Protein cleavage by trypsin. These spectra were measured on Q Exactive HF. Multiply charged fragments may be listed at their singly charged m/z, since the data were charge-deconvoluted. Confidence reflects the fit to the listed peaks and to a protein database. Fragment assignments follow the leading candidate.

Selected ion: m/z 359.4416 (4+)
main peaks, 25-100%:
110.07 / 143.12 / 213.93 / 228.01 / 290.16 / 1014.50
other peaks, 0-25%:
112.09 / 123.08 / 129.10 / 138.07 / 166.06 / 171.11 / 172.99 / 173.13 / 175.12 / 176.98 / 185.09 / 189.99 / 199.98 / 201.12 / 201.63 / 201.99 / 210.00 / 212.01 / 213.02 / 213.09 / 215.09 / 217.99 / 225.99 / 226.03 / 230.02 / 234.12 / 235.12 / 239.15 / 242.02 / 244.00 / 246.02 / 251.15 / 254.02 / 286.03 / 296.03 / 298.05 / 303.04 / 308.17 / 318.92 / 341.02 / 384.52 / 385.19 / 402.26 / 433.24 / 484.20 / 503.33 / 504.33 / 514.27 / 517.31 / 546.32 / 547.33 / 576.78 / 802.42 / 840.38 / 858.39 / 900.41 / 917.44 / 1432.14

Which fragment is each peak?
  175.12 y1
  402.26 y3
  201.63 y3++
  802.42 y7
  917.44 y8
  1014.50 y9
  384.52 y10+++
  171.11 b2
  514.27 y4-NH3
  900.41 y8-NH3
  143.12 a2
  185.09 int PD-CO
  213.09 int PD
  235.12 int HP
  251.15 int IH
  308.17 int GIH
  484.20 int PDEAA
  110.07 H immonium
  112.09 R-NH3 immonium

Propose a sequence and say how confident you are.
  LGIHPDEAAEARR | 99%

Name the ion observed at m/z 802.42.
You are looking at y7 at m/z 802.42, which corresponds to the last 7 residues (EAAEARR), charge 1+.